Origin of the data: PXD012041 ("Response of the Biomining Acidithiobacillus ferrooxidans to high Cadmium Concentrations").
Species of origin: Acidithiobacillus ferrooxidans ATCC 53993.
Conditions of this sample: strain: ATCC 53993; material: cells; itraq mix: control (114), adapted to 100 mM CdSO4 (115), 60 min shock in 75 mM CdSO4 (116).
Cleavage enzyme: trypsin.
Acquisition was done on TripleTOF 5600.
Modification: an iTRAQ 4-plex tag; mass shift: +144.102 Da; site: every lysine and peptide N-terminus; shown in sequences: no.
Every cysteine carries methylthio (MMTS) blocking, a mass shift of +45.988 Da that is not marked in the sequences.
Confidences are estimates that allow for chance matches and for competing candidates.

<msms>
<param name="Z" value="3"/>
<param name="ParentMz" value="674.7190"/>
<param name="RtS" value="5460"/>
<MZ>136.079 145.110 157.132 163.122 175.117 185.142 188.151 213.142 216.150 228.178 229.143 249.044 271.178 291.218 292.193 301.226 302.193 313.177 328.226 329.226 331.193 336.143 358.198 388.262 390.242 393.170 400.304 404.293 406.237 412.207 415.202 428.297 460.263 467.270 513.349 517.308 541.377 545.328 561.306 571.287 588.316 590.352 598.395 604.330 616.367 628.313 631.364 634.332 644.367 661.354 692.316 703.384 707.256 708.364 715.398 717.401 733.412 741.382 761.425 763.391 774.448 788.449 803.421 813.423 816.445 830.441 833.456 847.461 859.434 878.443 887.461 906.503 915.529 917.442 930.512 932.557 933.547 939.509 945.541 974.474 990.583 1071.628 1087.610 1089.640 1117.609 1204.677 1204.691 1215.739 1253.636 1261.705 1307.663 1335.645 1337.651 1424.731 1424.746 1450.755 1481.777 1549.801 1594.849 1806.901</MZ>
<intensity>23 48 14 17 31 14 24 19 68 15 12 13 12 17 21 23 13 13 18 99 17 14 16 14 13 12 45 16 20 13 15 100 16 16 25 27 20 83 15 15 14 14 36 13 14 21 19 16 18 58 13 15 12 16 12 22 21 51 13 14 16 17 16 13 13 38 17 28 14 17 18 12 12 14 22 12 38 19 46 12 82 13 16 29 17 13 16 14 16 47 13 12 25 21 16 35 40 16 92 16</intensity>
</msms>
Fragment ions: 175.117: y1 +R; 517.308: y5; 604.330: y6 +S; 661.354: y7 +G; 933.547: y8 +K; 467.270: y8++; 990.583: y9 +G; 1089.640: y10 +V; 545.328: y10++; 1204.677: y11 +D; 1261.705: y12 +G; 631.364: y12++; 1424.746: y13 +Y; 1481.777: y14 +G; 741.382: y14++; 1594.849: y15 +L; 847.461: y16++ +V; 216.150: b1 +A; 329.226: b2 +L; 428.297: b3 +V; 541.377: b4 +L; 598.395: b5 +G; 271.178: y2-NH3; 358.198: y3-NH3; 1071.628: y10-H2O; 915.529: b17-H2O++; 188.151: a1; 400.304: a3; 136.079: Imm-Y
Likeliest peptide: ALVLGYGDVGKGSAASLR
Assignment confidence: firm, 99%
Mods: only the fixed ones | Elemental formula: C84[13C]6H152N24[15N]2O26 | Theoretical neutral mass: 2021.1513 Da | Intensity explained: 48% | Backbone bonds with an ion: 14 of 17 | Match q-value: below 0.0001 | Observed mass: 2021.135 Da | Residues whose order the peaks leave open: A14-L17